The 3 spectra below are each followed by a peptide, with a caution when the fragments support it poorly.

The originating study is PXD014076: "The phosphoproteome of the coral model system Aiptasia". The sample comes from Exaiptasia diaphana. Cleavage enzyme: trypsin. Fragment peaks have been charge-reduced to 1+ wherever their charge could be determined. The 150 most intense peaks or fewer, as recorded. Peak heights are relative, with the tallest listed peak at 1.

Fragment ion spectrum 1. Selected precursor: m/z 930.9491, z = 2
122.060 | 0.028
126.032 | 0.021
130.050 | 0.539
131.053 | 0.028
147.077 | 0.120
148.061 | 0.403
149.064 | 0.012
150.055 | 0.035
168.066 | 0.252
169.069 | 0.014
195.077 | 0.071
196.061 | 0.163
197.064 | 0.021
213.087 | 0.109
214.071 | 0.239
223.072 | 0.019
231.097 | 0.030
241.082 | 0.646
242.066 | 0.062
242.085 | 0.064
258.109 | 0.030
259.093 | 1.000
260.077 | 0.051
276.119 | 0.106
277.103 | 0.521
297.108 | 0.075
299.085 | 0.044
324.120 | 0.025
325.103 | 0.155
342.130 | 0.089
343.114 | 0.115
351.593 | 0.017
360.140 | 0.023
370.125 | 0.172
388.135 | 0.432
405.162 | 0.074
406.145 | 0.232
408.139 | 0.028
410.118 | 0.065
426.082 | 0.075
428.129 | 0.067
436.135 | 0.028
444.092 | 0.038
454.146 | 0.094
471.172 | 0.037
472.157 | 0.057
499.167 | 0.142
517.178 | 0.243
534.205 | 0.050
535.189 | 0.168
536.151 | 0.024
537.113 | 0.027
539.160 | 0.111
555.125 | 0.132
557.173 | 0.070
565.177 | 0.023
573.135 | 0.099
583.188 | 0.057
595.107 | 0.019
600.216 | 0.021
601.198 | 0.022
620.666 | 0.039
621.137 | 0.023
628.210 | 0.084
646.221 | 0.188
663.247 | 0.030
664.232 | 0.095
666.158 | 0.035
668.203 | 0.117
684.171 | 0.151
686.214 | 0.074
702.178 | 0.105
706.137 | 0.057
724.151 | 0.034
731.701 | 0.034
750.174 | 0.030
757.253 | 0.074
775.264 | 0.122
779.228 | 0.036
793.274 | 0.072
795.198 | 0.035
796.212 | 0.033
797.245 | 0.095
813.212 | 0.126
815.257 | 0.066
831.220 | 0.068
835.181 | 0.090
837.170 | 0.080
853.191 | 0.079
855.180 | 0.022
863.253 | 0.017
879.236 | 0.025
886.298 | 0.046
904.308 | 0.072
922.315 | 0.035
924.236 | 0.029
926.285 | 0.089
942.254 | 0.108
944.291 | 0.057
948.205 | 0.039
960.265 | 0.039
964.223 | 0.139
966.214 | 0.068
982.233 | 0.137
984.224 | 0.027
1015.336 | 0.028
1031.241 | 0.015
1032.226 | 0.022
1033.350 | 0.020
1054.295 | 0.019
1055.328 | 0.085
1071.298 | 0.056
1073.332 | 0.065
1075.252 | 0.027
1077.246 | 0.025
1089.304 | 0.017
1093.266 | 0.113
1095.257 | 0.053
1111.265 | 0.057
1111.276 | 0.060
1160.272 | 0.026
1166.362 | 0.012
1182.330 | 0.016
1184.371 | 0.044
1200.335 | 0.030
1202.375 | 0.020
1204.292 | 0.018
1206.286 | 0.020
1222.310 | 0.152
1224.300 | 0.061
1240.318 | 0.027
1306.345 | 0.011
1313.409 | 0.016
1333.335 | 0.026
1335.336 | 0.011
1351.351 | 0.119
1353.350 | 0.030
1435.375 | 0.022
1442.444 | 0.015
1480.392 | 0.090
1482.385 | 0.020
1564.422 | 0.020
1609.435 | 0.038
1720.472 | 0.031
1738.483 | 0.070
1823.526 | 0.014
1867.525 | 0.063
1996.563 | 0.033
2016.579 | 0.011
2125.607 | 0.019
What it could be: no confident match

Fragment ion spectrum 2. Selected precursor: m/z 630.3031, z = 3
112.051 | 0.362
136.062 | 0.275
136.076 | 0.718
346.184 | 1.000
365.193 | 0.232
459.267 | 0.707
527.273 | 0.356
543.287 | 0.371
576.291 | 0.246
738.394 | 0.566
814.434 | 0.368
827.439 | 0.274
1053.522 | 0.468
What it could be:
* YPLNHLPEADS[Phospho]LLGNR (prob. 90%)
Cleavages seen: 3 of 15 | Residues whose order the peaks leave open: Y1-L6, P7-L12, G14-R16
Labelled peaks: y3 346.184, immonium Y 136.076, y4 459.267, b6 738.394, y10-98 1053.522, y15-98^2 814.434, y10-98^2 527.273, y8-98 827.439, int(LNH) 365.193

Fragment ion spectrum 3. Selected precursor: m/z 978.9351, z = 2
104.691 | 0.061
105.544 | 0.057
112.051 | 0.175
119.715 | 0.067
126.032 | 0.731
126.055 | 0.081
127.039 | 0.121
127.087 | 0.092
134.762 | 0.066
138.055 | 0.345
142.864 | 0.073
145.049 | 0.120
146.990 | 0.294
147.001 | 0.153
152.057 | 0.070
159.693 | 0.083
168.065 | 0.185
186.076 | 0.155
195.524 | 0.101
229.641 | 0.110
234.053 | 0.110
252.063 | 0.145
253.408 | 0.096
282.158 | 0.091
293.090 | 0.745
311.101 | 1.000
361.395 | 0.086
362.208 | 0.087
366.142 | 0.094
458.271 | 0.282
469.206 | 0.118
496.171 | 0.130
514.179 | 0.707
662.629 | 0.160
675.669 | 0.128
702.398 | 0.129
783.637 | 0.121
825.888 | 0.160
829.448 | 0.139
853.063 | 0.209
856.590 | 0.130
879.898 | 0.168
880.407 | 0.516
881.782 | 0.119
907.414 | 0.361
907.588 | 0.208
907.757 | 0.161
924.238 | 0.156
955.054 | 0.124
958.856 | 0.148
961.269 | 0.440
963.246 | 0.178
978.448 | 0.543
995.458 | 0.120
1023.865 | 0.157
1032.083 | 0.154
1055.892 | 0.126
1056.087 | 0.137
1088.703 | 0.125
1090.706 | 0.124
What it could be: none found